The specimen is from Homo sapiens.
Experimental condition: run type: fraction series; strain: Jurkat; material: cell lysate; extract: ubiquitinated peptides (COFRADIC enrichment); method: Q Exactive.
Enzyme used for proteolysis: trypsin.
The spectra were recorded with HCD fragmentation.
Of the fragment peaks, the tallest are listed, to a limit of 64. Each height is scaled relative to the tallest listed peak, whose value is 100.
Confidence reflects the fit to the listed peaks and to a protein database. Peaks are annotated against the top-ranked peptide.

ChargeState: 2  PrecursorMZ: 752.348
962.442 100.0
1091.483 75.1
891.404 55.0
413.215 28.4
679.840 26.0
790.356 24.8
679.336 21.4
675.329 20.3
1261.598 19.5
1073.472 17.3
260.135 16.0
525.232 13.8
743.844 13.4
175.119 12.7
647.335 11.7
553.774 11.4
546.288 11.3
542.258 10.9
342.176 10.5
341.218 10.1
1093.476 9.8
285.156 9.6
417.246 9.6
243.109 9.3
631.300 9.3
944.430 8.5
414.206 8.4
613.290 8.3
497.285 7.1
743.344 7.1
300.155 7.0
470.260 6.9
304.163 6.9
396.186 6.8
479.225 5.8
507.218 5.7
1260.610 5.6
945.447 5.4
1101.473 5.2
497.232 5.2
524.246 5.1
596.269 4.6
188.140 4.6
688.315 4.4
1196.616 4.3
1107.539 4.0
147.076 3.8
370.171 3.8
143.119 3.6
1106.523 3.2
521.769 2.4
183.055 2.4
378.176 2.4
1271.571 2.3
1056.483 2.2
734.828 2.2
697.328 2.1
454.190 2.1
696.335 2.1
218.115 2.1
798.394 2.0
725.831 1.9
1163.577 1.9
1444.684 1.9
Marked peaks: K(ac) immonium at 143.119; y(1) at 175.119; b(3) at 243.109; int. NK[Acetyl] at 285.156; int. K[Acetyl]E at 300.155; y(2) at 304.163; int. GNK[Acetyl] at 342.176; b(4)-NH3 at 396.186; b(4) at 413.215; y(3) at 417.246; b(5)-H2O at 524.246; b(5)-NH3 at 525.232; b(5) at 542.258; y(4) at 546.288; b(6)-NH3 at 596.269; b(6) at 613.290; y(10)++ at 631.300; y(5) at 675.329; y(11)++ at 688.315; b(7)-H2O at 696.335; prec-H2O++ at 743.344; prec-NH3++ at 743.844; y(6) at 790.356; y(7) at 891.404; y(8)-H2O at 944.430; y(8) at 962.442; y(9)-H2O at 1073.472; y(9) at 1091.483; y(10) at 1261.598
Proposed sequence: AGNK[Acetyl]EATDEELER
Confidence: probable, 95%
Other contenders: none found
Mods: acetylation on K4
Chemical formula: C60H98N18O27
Backbone bonds with an ion: 11 of 12
Protein: Cullin-4A (CUL4A, Q13619)
Protein positions: 419-431
Neutral mass: 1502.681 Da
Residues whose order the peaks leave open: A1-G2